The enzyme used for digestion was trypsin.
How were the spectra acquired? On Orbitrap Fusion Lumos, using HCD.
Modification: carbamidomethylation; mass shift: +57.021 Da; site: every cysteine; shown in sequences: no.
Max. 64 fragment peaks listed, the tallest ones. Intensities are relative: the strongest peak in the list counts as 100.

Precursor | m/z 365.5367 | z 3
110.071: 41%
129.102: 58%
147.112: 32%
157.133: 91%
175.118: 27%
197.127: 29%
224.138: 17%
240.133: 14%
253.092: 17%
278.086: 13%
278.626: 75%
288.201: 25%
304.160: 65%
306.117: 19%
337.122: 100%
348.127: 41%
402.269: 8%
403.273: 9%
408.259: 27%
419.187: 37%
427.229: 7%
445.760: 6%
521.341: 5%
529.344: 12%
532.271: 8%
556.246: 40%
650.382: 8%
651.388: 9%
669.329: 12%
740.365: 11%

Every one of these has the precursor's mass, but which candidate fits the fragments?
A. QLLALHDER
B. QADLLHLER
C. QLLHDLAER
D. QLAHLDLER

QLLALHDER, candidate A. b and y ion matches: 8 for A, 2 for B, 4 for C and 4 for D.

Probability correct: 0.99
Explained peaks:
m/z 175.118: y1
m/z 304.160: y2
m/z 419.187: y3
m/z 556.246: y4
m/z 278.626: y4²⁺
m/z 669.329: y5
m/z 740.365: y6
m/z 427.229: y7²⁺
m/z 224.138: b2-H2O
m/z 408.259: b4-H2O
m/z 521.341: b5-H2O
m/z 253.092: int(HD)
m/z 110.071: immonium H